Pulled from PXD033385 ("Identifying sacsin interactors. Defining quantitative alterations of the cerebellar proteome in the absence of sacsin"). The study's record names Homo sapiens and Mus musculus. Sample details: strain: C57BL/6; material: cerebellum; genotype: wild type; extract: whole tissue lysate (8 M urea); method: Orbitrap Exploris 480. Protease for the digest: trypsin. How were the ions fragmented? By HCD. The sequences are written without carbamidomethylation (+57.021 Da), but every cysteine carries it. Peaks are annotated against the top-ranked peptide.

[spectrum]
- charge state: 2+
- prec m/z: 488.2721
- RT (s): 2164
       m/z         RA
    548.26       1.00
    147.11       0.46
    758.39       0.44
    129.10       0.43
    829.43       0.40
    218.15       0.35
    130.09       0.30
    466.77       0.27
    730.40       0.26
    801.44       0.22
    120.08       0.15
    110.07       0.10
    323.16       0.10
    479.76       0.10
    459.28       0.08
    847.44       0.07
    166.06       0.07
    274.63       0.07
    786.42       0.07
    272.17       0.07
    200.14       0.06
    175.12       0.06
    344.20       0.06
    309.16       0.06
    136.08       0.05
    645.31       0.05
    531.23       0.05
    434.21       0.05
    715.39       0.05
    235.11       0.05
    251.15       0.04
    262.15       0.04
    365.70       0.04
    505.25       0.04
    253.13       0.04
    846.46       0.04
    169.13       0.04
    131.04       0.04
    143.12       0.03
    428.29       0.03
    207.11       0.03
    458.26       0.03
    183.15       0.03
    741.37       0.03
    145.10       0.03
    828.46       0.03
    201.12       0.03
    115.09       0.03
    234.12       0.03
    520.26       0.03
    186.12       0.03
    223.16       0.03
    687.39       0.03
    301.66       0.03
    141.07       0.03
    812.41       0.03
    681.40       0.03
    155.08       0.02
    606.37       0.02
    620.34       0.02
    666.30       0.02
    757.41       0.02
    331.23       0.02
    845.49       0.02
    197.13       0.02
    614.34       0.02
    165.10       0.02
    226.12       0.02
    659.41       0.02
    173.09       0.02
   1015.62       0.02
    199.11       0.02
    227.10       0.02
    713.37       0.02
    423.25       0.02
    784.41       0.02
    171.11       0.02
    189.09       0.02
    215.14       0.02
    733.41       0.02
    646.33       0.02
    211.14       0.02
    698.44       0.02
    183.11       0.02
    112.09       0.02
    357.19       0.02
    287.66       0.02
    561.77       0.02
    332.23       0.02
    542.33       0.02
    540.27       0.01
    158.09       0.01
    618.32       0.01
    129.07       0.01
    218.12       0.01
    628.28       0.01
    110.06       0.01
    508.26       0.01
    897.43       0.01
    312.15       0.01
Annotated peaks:
mz,ion
147.11,y1
218.15,y2
331.23,y3
428.29,y4
542.33,y5
698.44,y6
845.49,y7
423.25,y7++
131.04,b1
434.21,b3
548.26,b4
274.63,b4++
645.31,b5
323.16,b5++
758.39,b6
829.43,b7
129.10,y1-H2O
130.09,y1-NH3
200.14,y2-H2O
201.12,y2-NH3
681.40,y6-NH3
531.23,b4-NH3
628.28,b5-NH3
741.37,b6-NH3
520.26,a4
730.40,a6
801.44,a7
479.76,prec-NH3++
183.15,int(PL-CO)
211.14,int(PL)
112.09,imm. R-NH3
120.08,imm. F
Likeliest peptide: [+43.0058]-SFRNPLAK, 0.90
Modified residues: carbamylation on the N-terminus
Intensity explained: 68%
Bond coverage: 7 of 7
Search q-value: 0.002
Protein's organism: Mus musculus
Precursor neutral mass: 974.530 Da
Stretches of unproven order: none